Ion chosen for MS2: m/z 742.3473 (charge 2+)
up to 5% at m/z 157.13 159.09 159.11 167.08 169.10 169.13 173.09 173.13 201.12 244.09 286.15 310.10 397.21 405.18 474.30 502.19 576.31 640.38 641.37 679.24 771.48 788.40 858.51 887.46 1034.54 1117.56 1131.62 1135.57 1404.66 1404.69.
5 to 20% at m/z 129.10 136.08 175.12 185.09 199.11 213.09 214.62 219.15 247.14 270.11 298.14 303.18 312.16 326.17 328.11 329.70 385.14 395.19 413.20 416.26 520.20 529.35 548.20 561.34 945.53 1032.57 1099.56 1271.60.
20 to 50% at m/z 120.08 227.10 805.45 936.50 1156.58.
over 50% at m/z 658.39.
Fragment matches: 175.12 = y1 +R; 303.18 = y2 +Q; 416.26 = y3 +I; 529.35 = y4 +L; 658.39 = y5 +E; 805.45 = y6 +F; 936.50 = y7 +M; 1099.56 = y8 +Y; 1156.58 = y9 +G; 1271.60 = y10 +D; 213.09 = b2 +DP; 328.11 = b3 +D; 385.14 = b4 +G; 548.20 = b5 +Y; 679.24 = b6 +M; 286.15 = y2-NH3; 640.38 = y5-H2O; 310.10 = b3-H2O; 185.09 = a2; 520.20 = a5; 270.11 = internal PDG; 120.08 = imm. F; 136.08 = imm. Y
Ranking:
* DPDGYMFELIQR: very strong, 99%
Modified residues: none
Elemental formula: C66H98N16O21S
Theoretical neutral mass: 1482.6813 Da
Error: -0.9 ppm
Explained intensity: 63%
Cleavages seen: 10 of 11
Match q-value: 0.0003
Protein match: lactoylglutathione lyase (LOC100838011, I1I0X2)

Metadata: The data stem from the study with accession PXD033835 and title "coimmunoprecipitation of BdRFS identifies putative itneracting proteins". This one is from Brachypodium distachyon. Conditions of this sample: material: leaf; health: healthy; extract: co-immunoprecipitation eluate, in-gel trypsin digest. The digest was prepared with trypsin. Data were collected on Q Exactive HF. Processing: isotope clusters collapsed and converted to charge 1; other peaks left as measured.